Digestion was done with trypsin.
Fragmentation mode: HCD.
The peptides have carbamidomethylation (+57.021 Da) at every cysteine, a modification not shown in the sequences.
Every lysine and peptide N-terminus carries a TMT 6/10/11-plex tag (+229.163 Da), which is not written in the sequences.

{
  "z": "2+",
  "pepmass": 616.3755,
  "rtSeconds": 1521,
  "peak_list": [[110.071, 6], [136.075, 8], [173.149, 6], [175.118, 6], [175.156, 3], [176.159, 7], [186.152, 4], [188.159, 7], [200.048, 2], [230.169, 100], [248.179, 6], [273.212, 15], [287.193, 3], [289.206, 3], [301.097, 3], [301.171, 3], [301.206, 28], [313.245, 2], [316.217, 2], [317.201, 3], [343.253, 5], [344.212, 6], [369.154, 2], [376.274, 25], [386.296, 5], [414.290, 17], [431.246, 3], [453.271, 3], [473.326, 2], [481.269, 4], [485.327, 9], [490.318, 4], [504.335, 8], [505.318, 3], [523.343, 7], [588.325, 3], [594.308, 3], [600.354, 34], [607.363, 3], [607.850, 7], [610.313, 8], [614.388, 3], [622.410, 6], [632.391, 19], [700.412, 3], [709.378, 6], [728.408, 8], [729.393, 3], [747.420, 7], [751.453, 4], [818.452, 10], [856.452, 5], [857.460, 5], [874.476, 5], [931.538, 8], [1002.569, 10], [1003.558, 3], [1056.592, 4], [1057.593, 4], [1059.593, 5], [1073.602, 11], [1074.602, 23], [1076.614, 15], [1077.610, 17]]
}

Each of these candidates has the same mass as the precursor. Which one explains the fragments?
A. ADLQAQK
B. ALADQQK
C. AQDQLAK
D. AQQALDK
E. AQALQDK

ALADQQK, candidate B.

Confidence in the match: 99%
Fragment assignments: 376.27 (y1) | 504.34 (y2) | 632.39 (y3) | 747.42 (y4) | 818.45 (y5) | 931.54 (y6) | 301.21 (b1) | 414.29 (b2) | 485.33 (b3) | 600.35 (b4) | 728.41 (b5) | 273.21 (a1) | 386.30 (a2) | 607.36 (prec-H2O++) | 230.17 (whole tag)